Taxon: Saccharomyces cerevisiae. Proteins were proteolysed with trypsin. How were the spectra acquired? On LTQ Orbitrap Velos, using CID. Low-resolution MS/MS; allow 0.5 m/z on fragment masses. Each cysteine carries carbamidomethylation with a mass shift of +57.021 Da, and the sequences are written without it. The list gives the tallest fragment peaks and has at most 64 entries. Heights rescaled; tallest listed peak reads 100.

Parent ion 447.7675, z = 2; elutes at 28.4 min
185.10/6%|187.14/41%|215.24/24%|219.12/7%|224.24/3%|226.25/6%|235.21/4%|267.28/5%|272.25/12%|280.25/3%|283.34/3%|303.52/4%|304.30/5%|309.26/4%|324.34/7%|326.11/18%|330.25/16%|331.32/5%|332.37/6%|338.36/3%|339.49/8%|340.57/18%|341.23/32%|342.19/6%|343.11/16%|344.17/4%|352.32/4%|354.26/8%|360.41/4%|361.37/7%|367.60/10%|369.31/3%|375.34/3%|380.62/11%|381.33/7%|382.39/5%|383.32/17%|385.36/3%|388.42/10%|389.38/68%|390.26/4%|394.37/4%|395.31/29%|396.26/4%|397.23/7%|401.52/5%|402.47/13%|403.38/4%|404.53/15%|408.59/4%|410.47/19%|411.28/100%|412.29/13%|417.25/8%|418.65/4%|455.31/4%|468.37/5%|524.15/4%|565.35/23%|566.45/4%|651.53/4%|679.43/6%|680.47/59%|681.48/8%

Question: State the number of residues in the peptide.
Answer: 8 residues long.

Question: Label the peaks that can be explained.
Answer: {"185.10": "y1+ +R[+10.0083]", "369.31": "y3+ +IA", "468.37": "y4+ +V", "565.35": "y5+ +P", "680.47": "y6+ +D", "215.24": "b2+ +TI", "330.25": "b3+ +D", "352.32": "y3-NH3+", "187.14": "a2+", "566.45": "y5+ M+1", "681.48": "y6+ M+1"}

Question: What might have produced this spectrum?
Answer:
  TIDPVIAR[+10.0083] (near certain, 99%)

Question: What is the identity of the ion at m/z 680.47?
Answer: That's y6+ at m/z 680.47, in other words the last 6 residues (DPVIAR), charge 1+.

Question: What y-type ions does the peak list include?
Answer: y1, y3, y4, y5 and y6.